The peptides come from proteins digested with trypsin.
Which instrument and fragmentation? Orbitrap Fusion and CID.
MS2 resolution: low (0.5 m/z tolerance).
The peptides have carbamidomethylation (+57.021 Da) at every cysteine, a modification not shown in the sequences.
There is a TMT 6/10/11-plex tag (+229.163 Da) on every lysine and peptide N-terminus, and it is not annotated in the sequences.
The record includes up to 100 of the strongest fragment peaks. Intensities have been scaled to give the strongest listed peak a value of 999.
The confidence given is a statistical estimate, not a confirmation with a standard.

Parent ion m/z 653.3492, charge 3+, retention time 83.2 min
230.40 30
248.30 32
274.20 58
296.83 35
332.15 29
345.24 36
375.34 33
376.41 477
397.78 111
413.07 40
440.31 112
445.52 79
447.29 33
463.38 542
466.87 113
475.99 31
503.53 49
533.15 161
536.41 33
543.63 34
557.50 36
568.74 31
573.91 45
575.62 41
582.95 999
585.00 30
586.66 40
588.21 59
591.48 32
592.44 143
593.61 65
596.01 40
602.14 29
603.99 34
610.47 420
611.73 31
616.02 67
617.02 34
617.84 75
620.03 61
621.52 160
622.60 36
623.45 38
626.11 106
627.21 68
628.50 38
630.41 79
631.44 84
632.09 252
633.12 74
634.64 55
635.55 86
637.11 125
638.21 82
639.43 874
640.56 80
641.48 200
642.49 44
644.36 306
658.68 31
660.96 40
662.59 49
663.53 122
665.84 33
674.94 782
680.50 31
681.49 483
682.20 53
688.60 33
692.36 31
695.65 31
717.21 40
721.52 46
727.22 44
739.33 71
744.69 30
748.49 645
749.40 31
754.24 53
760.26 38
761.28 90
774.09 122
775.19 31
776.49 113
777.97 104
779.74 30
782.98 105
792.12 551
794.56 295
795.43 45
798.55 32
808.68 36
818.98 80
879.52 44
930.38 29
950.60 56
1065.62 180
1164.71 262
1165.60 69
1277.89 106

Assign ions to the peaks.
376.41 -> y1 +K, 463.38 -> y2 +S, 610.47 -> y3 +M[+15.9949], 681.49 -> y4 +A, 794.56 -> y5 +L, 397.78 -> y5^2, 503.53 -> b3 +VSS, 721.52 -> b5 +MS, 879.52 -> b7 +AS, 440.31 -> b7^2, 950.60 -> b8 +A, 1065.62 -> b9 +D, 1164.71 -> b10 +V, 582.95 -> b10^2, 1277.89 -> b11 +L, 639.43 -> b11^2, 674.94 -> b12^2 +A, 748.49 -> b13^2 +M[+15.9949], 792.12 -> b14^2 +S, 592.44 -> y3-18, 776.49 -> y5-18, 466.87 -> b8-18^2, 782.98 -> b14-18^2, 593.61 -> y3-18 iso1, 795.43 -> y5 iso1, 1165.60 -> b10 iso1

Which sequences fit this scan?
VSSMSASADVLAM[+15.9949]SK
Reliability: confident, 99%

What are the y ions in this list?
y1, y2, y3, y4 and y5.

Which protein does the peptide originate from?
Cytochrome b-c1 complex subunit Rieske, mitochondrial (Uqcrfs1, Q9CR68), residues 137 to 151.

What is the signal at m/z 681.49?
Ion: y4. m/z: 681.49. Corresponds to the last 4 residues (AMSK), charge 1+.

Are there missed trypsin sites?
No.